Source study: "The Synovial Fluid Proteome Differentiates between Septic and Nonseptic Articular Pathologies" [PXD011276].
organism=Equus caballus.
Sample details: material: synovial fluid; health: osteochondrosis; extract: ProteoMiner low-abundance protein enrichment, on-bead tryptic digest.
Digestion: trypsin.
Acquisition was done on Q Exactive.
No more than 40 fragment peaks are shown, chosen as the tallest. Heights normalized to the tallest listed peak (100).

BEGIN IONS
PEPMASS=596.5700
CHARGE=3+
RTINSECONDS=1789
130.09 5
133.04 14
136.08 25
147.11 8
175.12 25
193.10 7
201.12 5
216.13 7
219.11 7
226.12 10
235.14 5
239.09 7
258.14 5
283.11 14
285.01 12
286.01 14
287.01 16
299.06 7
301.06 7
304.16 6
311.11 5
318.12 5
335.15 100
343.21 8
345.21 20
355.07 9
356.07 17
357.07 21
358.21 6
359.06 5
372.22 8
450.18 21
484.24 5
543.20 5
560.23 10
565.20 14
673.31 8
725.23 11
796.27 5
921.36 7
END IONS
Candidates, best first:
1. NSDKDIFGDAC(cam)DN(deam)C(cam)R	99%
Modifications: carbamidomethylation on C11, deamidation on N13 and carbamidomethylation on C14; Formula: C69H106N22O30S2; Calculated mass: 1786.6887 Da; Error: -0.3 ppm; Bonds covered: 8 of 14; Protein: Thrombospondin-4 (THBS4, F7E0P3); Protein's organism: Equus caballus; Measured neutral mass: 1786.688 Da
Annotated peaks:
- 133.04: immonium C(cam)
- 175.12: y1
- 318.12: y2-17
- 335.15: y2
- 450.18: y3
- 543.20: b5-17
- 560.23: b5
- 565.20: y4
- 673.31: b6
- 725.23: y5
- 796.27: y6